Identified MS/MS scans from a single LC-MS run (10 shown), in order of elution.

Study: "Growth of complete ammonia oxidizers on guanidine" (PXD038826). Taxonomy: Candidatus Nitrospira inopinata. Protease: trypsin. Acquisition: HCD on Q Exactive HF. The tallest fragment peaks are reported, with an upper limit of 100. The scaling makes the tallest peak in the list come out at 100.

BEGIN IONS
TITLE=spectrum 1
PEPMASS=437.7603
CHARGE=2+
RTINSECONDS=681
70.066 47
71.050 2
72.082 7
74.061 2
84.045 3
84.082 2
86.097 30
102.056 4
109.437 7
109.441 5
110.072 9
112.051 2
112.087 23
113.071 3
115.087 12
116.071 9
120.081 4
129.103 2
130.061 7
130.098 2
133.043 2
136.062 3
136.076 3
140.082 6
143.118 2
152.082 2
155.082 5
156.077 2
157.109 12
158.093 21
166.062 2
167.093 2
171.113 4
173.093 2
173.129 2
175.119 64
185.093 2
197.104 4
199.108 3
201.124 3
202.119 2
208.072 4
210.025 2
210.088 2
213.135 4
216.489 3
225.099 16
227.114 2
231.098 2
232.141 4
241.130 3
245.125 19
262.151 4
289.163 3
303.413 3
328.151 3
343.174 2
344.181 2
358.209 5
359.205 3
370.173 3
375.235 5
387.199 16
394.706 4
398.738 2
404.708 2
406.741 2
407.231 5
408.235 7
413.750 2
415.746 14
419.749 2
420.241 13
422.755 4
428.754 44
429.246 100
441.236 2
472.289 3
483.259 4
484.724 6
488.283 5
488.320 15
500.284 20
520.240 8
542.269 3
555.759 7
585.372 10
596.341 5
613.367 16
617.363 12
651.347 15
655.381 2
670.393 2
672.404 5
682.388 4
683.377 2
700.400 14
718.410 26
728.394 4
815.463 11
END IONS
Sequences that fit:
1. RTEILSR (confident, 99%)
Calculated mass: 873.5032 Da | Precursor mass error: +3.2 ppm | Bonds covered: 6 of 6 | Taxon: Candidatus Nitrospira
Identified fragments:
m/z 429.246: parent-NH3 2+
m/z 175.119: y1
m/z 428.754: parent-H2O 2+
m/z 86.097: immonium L/I
m/z 718.410: y6
m/z 112.087: immonium R-NH3
m/z 158.093: y1-NH3
m/z 500.284: b4
m/z 245.125: y2-NH3
m/z 613.367: b5
m/z 387.199: b3
m/z 488.320: y4
m/z 700.400: b6
m/z 617.363: y5
m/z 157.109: y1-H2O
m/z 585.372: a5
m/z 672.404: a6
m/z 358.209: y3-NH3
m/z 596.341: b5-NH3
m/z 375.235: y3
m/z 483.259: b4-NH3
m/z 262.151: y2
m/z 682.388: b6-H2O
m/z 102.056: immonium E
m/z 472.289: a4
m/z 84.045: immonium E-H2O
m/z 370.173: b3-NH3
m/z 359.205: a3
m/z 201.124: LS internal
m/z 241.130: b2-NH3
m/z 344.181: TEI internal
m/z 173.129: LS-CO internal
m/z 683.377: b6-NH3
m/z 231.098: TE internal
m/z 74.061: immonium T

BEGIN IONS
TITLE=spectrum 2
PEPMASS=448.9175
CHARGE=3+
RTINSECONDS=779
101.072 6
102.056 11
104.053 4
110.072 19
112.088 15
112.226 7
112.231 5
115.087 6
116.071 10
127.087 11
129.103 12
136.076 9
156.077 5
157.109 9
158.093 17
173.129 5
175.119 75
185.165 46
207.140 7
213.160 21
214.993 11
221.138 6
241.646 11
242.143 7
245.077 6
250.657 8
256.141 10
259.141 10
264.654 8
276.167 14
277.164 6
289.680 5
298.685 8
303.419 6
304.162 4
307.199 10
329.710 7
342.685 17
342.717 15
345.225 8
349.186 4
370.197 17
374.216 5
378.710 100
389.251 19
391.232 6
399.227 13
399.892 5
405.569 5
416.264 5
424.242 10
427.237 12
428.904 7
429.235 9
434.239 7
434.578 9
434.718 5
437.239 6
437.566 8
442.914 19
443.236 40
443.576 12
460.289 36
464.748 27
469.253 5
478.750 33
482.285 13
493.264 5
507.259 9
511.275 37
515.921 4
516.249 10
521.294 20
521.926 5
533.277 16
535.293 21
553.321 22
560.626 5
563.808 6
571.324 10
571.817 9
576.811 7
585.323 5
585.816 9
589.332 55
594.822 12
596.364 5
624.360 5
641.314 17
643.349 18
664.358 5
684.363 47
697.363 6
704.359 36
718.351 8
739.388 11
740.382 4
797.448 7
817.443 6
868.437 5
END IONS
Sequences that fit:
1. RRQSIDEALTR (confident, 99%)
Calculated mass: 1343.7270 Da | Precursor mass error: +2.8 ppm | Bonds covered: 10 of 10 | Taxon: Candidatus Nitrospira
Identified fragments:
m/z 378.710: b6 2+
m/z 175.119: y1
m/z 589.332: y5
m/z 443.236: b7 2+
m/z 511.275: b4-NH3
m/z 460.289: y4
m/z 704.359: y6
m/z 478.750: b8 2+
m/z 535.293: b9 2+
m/z 442.914: parent-H2O 3+
m/z 389.251: y3
m/z 158.093: y1-NH3
m/z 370.197: b6-NH3 2+
m/z 112.088: immonium R-NH3
m/z 276.167: y2
m/z 594.822: y10 2+
m/z 739.388: b6-NH3
m/z 102.056: immonium E
m/z 256.141: b4-NH3 2+
m/z 571.324: y5-H2O
m/z 259.141: y2-NH3
m/z 424.242: b3-NH3
m/z 157.109: b2 2+
m/z 585.816: b10 2+
m/z 264.654: b4 2+
m/z 576.811: b10-H2O 2+
m/z 101.072: immonium Q
m/z 245.077: DE internal
m/z 221.138: b3 2+
m/z 817.443: y7
m/z 624.360: b5-NH3
m/z 868.437: b7-NH3
m/z 434.718: b7-NH3 2+

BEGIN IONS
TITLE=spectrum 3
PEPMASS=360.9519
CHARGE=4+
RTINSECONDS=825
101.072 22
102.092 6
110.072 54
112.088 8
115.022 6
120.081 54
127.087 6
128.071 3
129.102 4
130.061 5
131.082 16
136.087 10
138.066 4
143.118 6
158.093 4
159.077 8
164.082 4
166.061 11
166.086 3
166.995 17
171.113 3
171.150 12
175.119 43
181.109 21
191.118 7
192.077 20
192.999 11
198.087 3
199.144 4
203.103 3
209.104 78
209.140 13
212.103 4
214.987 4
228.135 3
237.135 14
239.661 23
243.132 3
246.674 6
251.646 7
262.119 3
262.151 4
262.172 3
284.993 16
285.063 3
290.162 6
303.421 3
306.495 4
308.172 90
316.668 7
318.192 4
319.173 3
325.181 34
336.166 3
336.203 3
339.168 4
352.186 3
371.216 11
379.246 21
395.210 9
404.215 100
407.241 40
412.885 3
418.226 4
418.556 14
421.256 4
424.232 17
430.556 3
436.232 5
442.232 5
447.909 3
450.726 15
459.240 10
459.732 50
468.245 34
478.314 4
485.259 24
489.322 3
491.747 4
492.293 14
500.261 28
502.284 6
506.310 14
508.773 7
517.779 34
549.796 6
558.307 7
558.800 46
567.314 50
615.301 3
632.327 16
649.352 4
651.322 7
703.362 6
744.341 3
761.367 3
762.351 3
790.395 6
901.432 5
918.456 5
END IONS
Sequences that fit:
1. VAHVVQSAFNGRR (confident, 99%)
Calculated mass: 1439.7746 Da | Precursor mass error: +2.7 ppm | Bonds covered: 9 of 12 | Taxon: Candidatus Nitrospira
Identified fragments:
m/z 404.215: y7 2+
m/z 308.172: b3
m/z 209.104: AH internal
m/z 110.072: immonium H
m/z 120.081: immonium F
m/z 459.732: y8-NH3 2+
m/z 567.314: y10 2+
m/z 558.800: y10-NH3 2+
m/z 175.119: y1
m/z 407.241: b4
m/z 468.245: y8 2+
m/z 517.779: y9 2+
m/z 325.181: y5 2+
m/z 485.259: y4-NH3
m/z 101.072: immonium Q
m/z 181.109: AH-CO internal
m/z 379.246: a4
m/z 424.232: y11 3+
m/z 131.082: SA-CO internal
m/z 632.327: y5-NH3
m/z 506.310: b5
m/z 237.135: HV internal
m/z 209.140: HV-CO internal
m/z 171.150: VV-CO internal
m/z 371.216: y3-NH3
m/z 459.240: y8-H2O 2+
m/z 395.210: y7-H2O 2+
m/z 159.077: SA internal
m/z 112.088: immonium R-NH3
m/z 251.646: y4 2+
m/z 558.307: y10-H2O 2+
m/z 508.773: y9-H2O 2+
m/z 316.668: y5-NH3 2+
m/z 502.284: y4
m/z 290.162: b3-H2O
m/z 143.118: a2
m/z 790.395: y7-NH3
m/z 703.362: y6-NH3
m/z 918.456: y8-NH3
m/z 158.093: y1-NH3
m/z 478.314: a5
m/z 199.144: VV internal
m/z 649.352: y5
m/z 262.119: FN internal
m/z 352.186: y6-NH3 2+
m/z 228.135: VQ internal
m/z 171.113: b2
m/z 447.909: y12 3+
m/z 243.132: y4-NH3 2+
m/z 336.203: HVV internal

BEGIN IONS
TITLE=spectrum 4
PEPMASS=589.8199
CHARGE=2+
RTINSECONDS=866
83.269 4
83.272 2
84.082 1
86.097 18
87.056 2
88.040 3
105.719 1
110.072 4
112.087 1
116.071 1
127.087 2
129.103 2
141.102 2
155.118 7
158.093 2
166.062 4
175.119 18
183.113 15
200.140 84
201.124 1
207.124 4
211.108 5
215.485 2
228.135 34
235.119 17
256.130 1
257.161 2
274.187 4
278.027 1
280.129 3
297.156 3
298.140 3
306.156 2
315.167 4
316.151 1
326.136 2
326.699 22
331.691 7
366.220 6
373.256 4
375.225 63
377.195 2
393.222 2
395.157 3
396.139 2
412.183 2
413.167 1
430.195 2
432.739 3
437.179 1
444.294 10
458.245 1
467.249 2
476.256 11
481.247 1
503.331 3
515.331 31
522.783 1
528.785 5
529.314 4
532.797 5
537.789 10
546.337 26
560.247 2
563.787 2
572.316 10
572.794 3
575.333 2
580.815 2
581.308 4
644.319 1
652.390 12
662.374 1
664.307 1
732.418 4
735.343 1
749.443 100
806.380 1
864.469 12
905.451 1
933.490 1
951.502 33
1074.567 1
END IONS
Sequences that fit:
1. NLSDPHAAVVR (confident, 99%)
Calculated mass: 1177.6204 Da | Precursor mass error: +4.1 ppm | Bonds covered: 10 of 10 | Taxon: Candidatus Nitrospira
Identified fragments:
m/z 749.443: y7
m/z 200.140: a2
m/z 375.225: y7 2+
m/z 228.135: b2
m/z 951.502: y9
m/z 515.331: y5
m/z 326.699: y6 2+
m/z 86.097: immonium L/I
m/z 175.119: y1
m/z 235.119: PH internal
m/z 183.113: LS-H2O internal
m/z 652.390: y6
m/z 864.469: y8
m/z 476.256: y9 2+
m/z 444.294: y4
m/z 211.108: b2-NH3
m/z 532.797: y10 2+
m/z 581.308: parent-NH3 2+
m/z 207.124: PH-CO internal
m/z 373.256: y3
m/z 732.418: y7-NH3
m/z 274.187: y2
m/z 315.167: b3
m/z 110.072: immonium H
m/z 432.739: y8 2+
m/z 297.156: b3-H2O
m/z 88.040: immonium D
m/z 298.140: b3-NH3
m/z 87.056: a1
m/z 430.195: b4
m/z 580.815: parent-H2O 2+
m/z 412.183: b4-H2O
m/z 575.333: PHAAVV internal
m/z 377.195: PHAA internal
m/z 257.161: y2-NH3
m/z 306.156: PHA internal
m/z 158.093: y1-NH3
m/z 467.249: y9-H2O 2+
m/z 112.087: immonium R-NH3
m/z 316.151: LSD internal
m/z 201.124: LS internal
m/z 664.307: b6
m/z 806.380: b8
m/z 933.490: y9-H2O
m/z 735.343: b7
m/z 905.451: b9
m/z 413.167: b4-NH3
m/z 437.179: SDPH internal

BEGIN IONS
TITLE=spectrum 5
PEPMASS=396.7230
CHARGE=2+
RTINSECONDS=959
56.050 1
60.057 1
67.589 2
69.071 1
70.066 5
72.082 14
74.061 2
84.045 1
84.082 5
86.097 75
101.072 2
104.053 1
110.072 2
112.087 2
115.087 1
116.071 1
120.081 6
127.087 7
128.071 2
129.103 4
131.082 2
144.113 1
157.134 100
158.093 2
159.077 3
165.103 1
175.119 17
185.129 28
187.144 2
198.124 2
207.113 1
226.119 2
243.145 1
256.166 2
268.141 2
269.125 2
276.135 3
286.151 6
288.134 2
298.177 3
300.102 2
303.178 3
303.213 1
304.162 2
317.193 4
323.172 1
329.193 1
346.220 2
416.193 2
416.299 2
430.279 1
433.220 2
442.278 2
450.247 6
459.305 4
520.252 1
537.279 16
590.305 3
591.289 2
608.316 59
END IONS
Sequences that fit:
1. AIASFQR (confident, 99%)
Calculated mass: 791.4290 Da | Precursor mass error: +3.1 ppm | Bonds covered: 5 of 6 | Taxon: Candidatus Nitrospira
Identified fragments:
m/z 157.134: a2
m/z 86.097: immonium L/I
m/z 608.316: y5
m/z 185.129: b2
m/z 175.119: y1
m/z 537.279: y4
m/z 120.081: immonium F
m/z 286.151: y2-NH3
m/z 450.247: y3
m/z 590.305: y5-H2O
m/z 276.135: FQ internal
m/z 159.077: AS internal
m/z 303.178: y2
m/z 158.093: y1-NH3
m/z 433.220: y3-NH3
m/z 101.072: immonium Q
m/z 591.289: y5-NH3
m/z 256.166: b3
m/z 112.087: immonium R-NH3
m/z 131.082: AS-CO internal
m/z 84.045: immonium Q-NH3
m/z 520.252: y4-NH3

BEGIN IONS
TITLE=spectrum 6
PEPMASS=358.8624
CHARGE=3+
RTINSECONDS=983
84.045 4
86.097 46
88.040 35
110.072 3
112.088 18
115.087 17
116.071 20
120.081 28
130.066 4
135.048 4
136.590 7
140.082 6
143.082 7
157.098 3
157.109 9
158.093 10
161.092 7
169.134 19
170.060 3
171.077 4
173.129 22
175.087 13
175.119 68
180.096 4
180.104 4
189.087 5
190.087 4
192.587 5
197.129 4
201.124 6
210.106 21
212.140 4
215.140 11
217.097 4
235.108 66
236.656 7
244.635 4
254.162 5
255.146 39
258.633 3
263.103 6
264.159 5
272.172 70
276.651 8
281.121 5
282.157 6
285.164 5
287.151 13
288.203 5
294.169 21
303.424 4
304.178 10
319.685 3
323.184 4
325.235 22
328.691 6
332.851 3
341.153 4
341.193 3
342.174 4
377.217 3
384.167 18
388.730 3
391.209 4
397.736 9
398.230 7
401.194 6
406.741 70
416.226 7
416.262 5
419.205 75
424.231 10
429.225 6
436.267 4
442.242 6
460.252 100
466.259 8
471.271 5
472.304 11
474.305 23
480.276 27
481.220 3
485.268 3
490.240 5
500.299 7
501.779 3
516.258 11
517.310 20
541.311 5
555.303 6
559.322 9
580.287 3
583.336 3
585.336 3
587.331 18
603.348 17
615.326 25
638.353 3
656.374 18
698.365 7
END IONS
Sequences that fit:
1. DFRPVTSPR (confident, 99%)
Calculated mass: 1073.5618 Da | Precursor mass error: +3.3 ppm | Bonds covered: 8 of 8 | Taxon: Candidatus Nitrospira
Identified fragments:
m/z 460.252: y4
m/z 419.205: b3
m/z 272.172: y2
m/z 406.741: y7 2+
m/z 175.119: y1
m/z 235.108: a2
m/z 255.146: y2-NH3
m/z 88.040: a1
m/z 120.081: immonium F
m/z 480.276: y8 2+
m/z 615.326: b5
m/z 173.129: VT-CO internal
m/z 210.106: b3 2+
m/z 169.134: PV-CO internal
m/z 112.088: immonium R-NH3
m/z 587.331: a5
m/z 656.374: y6
m/z 516.258: b4
m/z 304.178: FR internal
m/z 158.093: y1-NH3
m/z 397.736: y7-H2O 2+
m/z 157.109: y1-H2O
m/z 559.322: y5
m/z 161.092: TS-CO internal
m/z 698.365: b6-H2O
m/z 136.590: y2 2+
m/z 398.230: y7-NH3 2+
m/z 500.299: FRPV internal
m/z 201.124: VT internal
m/z 263.103: b2
m/z 442.242: y4-H2O
m/z 328.691: y6 2+
m/z 401.194: b3-H2O
m/z 471.271: y8-H2O 2+
m/z 189.087: TS internal
m/z 254.162: y2-H2O
m/z 541.311: y5-H2O
m/z 391.209: a3
m/z 180.104: y3 2+
m/z 342.174: y3-NH3
m/z 197.129: PV internal
m/z 171.077: TS-H2O internal
m/z 258.633: b4 2+
m/z 319.685: y6-H2O 2+
m/z 341.193: y3-H2O

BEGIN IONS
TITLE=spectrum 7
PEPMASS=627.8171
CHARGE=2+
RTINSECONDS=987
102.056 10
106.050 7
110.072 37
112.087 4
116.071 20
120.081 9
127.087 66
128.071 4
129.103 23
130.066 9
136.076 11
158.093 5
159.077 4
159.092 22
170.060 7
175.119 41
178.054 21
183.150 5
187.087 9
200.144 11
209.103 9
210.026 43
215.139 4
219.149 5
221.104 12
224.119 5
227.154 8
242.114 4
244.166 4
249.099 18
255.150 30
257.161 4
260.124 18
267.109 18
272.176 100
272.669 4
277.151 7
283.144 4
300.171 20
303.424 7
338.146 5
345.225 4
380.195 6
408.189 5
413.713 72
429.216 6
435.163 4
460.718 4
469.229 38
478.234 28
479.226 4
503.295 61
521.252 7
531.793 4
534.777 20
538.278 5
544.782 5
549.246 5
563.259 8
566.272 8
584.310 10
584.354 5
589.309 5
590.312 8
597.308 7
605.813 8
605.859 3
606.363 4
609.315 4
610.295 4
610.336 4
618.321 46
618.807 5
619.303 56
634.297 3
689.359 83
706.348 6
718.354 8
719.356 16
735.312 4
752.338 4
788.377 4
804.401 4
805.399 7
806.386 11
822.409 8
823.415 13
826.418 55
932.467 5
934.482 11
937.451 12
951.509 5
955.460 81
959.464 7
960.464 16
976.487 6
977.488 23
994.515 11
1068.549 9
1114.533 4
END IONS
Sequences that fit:
1. WIEHADGTAVR (confident, 99%)
Calculated mass: 1253.6153 Da | Precursor mass error: +3.5 ppm | Bonds covered: 8 of 10 | Taxon: Candidatus Nitrospira
Identified fragments:
m/z 272.176: a2
m/z 689.359: y7
m/z 955.460: y9
m/z 413.713: y8 2+
m/z 503.295: y5
m/z 619.303: parent-NH3 2+
m/z 826.418: y8
m/z 618.321: y6
m/z 175.119: y1
m/z 469.229: y9-H2O 2+
m/z 110.072: immonium H
m/z 478.234: y9 2+
m/z 159.092: immonium W
m/z 300.171: b2
m/z 534.777: y10 2+
m/z 249.099: EH-H2O internal
m/z 267.109: EH internal
m/z 937.451: y9-H2O
m/z 102.056: immonium E
m/z 209.103: HA internal
m/z 1068.549: y10
m/z 566.272: b4
m/z 429.216: b3
m/z 380.195: IEH internal
m/z 618.807: parent-H2O 2+
m/z 158.093: y1-NH3
m/z 538.278: a4
m/z 338.146: EHA internal
m/z 345.225: y3
m/z 159.077: GT internal
m/z 257.161: y2-NH3
m/z 752.338: b6
m/z 112.087: immonium R-NH3

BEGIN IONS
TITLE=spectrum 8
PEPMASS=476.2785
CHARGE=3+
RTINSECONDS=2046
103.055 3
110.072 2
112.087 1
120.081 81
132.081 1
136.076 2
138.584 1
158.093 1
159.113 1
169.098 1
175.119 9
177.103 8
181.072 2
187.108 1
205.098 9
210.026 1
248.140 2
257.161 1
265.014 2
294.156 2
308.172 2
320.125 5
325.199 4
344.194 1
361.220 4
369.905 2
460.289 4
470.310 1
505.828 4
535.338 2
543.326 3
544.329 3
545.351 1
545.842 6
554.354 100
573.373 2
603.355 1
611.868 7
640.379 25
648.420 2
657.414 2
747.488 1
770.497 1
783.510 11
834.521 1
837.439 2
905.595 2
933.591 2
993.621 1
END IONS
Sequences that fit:
1. FGDPARPLLVSVR (confident, 99%)
Calculated mass: 1425.8092 Da | Precursor mass error: +3.1 ppm | Bonds covered: 10 of 12 | Taxon: Candidatus Nitrospira
Identified fragments:
m/z 554.354: y10 2+
m/z 120.081: immonium F
m/z 640.379: y12 2+
m/z 783.510: y7
m/z 175.119: y1
m/z 205.098: b2
m/z 177.103: a2
m/z 611.868: y11 2+
m/z 545.842: y10-NH3 2+
m/z 320.125: b3
m/z 460.289: y4
m/z 325.199: PAR internal
m/z 505.828: y9 2+
m/z 361.220: y3
m/z 573.373: y5
m/z 648.420: PARPLL internal
m/z 535.338: PARPL internal
m/z 369.905: y10 3+
m/z 158.093: y1-NH3
m/z 169.098: PA internal
m/z 545.351: y10-H2O 2+
m/z 470.310: y8 2+
m/z 344.194: y3-NH3
m/z 257.161: y2-NH3
m/z 993.621: y9-NH3
m/z 603.355: y11-NH3 2+
m/z 112.087: immonium R-NH3
m/z 159.113: VS-CO internal
m/z 187.108: VS internal

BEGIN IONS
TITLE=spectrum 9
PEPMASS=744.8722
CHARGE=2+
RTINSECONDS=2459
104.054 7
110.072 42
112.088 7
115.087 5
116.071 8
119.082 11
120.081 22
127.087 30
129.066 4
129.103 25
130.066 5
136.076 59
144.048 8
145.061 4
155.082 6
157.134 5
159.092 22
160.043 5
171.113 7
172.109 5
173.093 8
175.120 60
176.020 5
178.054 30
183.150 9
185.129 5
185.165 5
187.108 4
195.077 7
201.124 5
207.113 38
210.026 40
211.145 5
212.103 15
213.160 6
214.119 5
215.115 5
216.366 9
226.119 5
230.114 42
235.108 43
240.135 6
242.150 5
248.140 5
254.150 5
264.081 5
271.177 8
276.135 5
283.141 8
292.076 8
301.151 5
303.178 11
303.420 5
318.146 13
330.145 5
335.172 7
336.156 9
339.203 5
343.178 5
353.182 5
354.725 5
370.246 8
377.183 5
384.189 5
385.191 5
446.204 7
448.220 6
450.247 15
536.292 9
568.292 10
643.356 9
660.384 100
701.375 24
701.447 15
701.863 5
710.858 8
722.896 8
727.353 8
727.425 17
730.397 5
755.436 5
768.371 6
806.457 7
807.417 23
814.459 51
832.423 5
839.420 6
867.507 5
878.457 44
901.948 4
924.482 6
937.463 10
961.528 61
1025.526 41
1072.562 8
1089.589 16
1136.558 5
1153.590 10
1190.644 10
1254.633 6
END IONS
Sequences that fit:
1. YATQFAM(ox)PLFQR (confident, 99%)
Calculated mass: 1487.7231 Da | Precursor mass error: +4.5 ppm | Bonds covered: 9 of 11 | Taxon: Candidatus Nitrospira
Identified fragments:
m/z 660.384: y5
m/z 961.528: y8-CH4SO
m/z 175.120: y1
m/z 136.076: immonium Y
m/z 814.459: y7-CH4SO
m/z 878.457: y7
m/z 235.108: b2
m/z 1025.526: y8
m/z 207.113: a2
m/z 807.417: y6
m/z 120.081: immonium F
m/z 1089.589: y9-CH4SO
m/z 450.247: y3
m/z 318.146: b3-H2O
m/z 303.178: y2
m/z 1153.590: y9
m/z 643.356: y5-NH3
m/z 336.156: b3
m/z 283.141: ATQ-H2O internal
m/z 446.204: b4-H2O
m/z 112.088: immonium R-NH3
m/z 104.054: immonium M
m/z 1254.633: y10
m/z 448.220: ATQF internal
m/z 377.183: TQF internal
m/z 1136.558: y9-NH3
m/z 301.151: ATQ internal

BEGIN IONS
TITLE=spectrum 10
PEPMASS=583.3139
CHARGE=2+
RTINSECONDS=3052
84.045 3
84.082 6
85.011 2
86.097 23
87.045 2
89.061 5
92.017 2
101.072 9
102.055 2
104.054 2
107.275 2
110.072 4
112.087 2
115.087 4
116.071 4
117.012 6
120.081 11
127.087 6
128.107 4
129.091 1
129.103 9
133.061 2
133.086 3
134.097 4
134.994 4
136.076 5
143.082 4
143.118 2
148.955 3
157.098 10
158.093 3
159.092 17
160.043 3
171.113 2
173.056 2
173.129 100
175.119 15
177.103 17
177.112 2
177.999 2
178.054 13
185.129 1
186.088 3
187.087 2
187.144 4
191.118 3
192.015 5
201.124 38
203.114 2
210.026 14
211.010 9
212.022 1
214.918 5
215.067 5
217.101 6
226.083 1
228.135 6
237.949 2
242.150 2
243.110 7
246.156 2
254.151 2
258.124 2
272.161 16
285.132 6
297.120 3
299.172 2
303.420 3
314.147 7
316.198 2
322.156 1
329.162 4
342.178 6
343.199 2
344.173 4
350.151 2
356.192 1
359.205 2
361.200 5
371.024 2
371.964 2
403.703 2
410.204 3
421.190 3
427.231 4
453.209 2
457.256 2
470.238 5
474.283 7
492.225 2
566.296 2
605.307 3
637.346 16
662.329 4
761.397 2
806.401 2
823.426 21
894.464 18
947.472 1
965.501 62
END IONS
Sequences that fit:
1. TVAAWYLWR (confident, 99%)
Calculated mass: 1164.6080 Da | Precursor mass error: +4.5 ppm | Bonds covered: 7 of 8 | Taxon: Candidatus Nitrospira
Identified fragments:
m/z 173.129: a2
m/z 965.501: y7
m/z 201.124: b2
m/z 86.097: immonium L/I
m/z 823.426: y5
m/z 894.464: y6
m/z 159.092: immonium W
m/z 272.161: b3
m/z 637.346: y4
m/z 175.119: y1
m/z 474.283: y3
m/z 361.200: y2
m/z 136.076: immonium Y
m/z 344.173: y2-NH3
m/z 143.082: AA internal
m/z 115.087: AA-CO internal
m/z 329.162: AAW internal
m/z 158.093: y1-NH3
m/z 421.190: AWY internal
m/z 254.151: b3-H2O
m/z 171.113: VA internal
m/z 492.225: AAWY internal
m/z 258.124: AW internal
m/z 350.151: WY internal
m/z 343.199: b4
m/z 112.087: immonium R-NH3
m/z 457.256: y3-NH3
m/z 403.703: y5-NH3 2+
m/z 143.118: VA-CO internal
m/z 806.401: y5-NH3
m/z 242.150: VAA internal
m/z 322.156: WY-CO internal